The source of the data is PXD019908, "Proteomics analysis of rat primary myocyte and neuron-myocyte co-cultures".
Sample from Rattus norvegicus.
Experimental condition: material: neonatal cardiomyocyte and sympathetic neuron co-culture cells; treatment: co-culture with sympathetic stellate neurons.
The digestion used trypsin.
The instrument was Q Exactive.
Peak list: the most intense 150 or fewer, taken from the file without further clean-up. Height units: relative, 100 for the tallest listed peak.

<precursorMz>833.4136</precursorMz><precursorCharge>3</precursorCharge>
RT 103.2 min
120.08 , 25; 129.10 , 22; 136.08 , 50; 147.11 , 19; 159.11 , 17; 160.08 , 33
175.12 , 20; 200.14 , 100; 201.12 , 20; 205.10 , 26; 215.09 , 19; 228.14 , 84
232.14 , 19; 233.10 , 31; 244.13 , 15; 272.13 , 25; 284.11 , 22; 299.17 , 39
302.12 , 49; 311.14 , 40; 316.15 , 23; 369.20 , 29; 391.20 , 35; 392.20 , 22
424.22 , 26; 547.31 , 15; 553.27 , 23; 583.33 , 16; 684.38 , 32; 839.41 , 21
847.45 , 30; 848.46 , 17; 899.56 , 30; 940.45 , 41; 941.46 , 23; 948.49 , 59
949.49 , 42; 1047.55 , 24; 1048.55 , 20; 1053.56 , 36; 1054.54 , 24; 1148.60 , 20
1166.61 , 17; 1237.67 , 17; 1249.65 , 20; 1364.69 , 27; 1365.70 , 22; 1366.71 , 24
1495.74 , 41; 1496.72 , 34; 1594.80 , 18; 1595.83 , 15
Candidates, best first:
  MTSVGLSDIVMDTTVTYTTIHGR	almost certain, 99%
Mods: none | Monoisotopic mass: 2497.2193 Da | Precursor mass error: -0.1 ppm | Explained intensity: 49% | Cleavages seen: 14 of 22 | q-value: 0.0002 | From protein: Heparan sulfate proteoglycan 2 (Hspg2, F1LTJ5) | Organism: Rattus norvegicus | Precursor neutral mass: 2497.219 Da | Stretches of unproven order: M1-T2, S3-I9, T19-I20
Peaks accounted for:
  136.08 immonium Y
  175.12 y1
  201.12 internal-LS
  205.10 a2
  215.09 b2-H2O
  232.14 y2
  233.10 b2
  244.13 internal-SVG
  302.12 b3-H2O
  316.15 internal-LSD
  369.20 y3
  424.22 y7 2+
  583.33 y5
  684.38 y6
  847.45 y7
  848.46 y7 isotope
  948.49 y8
  949.49 y8 isotope
  1047.55 y9
  1048.55 y9 isotope
  1148.60 y10
  1249.65 y11
  1364.69 y12
  1365.70 y12 isotope
  1366.71 y12 2nd isotope
  1495.74 y13
  1594.80 y14